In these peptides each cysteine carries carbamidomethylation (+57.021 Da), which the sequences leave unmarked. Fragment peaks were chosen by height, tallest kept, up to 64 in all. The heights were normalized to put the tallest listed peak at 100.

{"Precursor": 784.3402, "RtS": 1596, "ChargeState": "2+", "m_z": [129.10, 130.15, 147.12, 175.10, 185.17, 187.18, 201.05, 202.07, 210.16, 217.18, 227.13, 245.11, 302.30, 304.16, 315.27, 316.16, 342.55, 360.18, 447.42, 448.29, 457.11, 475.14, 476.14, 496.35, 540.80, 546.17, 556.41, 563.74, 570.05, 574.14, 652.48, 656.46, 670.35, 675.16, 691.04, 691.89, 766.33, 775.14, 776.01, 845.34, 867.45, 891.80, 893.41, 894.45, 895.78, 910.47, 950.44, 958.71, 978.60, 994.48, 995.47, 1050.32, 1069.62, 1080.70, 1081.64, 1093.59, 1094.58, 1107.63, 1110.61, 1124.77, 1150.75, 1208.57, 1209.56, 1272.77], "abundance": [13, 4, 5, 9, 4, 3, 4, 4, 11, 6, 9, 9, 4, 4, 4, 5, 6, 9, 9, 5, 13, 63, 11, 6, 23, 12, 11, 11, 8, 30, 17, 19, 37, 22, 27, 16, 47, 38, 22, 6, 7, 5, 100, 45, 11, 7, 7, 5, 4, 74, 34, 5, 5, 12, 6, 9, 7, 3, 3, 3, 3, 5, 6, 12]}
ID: [+42.0106]-DSDDVTPSSSSSSVR
Reliability: more likely than not
Not ruled out: none in contention
Precursor neutral mass: 1566.666 Da
Annotation: 175.10 = y1+, 217.18 = a2+, 227.13 = b2-H2O+, 245.11 = b2+, 360.18 = b3+, 447.42 = y9++, 457.11 = b4-H2O+, 475.14 = b4+, 476.14 = b4+ isotope, 546.17 = a5+, 574.14 = b5+, 675.16 = b6+, 775.14 = p-H2O++, 893.41 = y9+, 894.45 = y9+ isotope, 994.48 = y10+, 995.47 = y10+ isotope, 1093.59 = y11+, 1094.58 = y11+ isotope, 1208.57 = y12+

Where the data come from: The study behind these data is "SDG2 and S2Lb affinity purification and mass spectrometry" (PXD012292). The sample was sourced from Arabidopsis thaliana. The sample: material: seedlings; time: 10 days old. Proteolysis was carried out with trypsin. Which instrument? Orbitrap Fusion. MS2 resolution: low (0.5 m/z tolerance).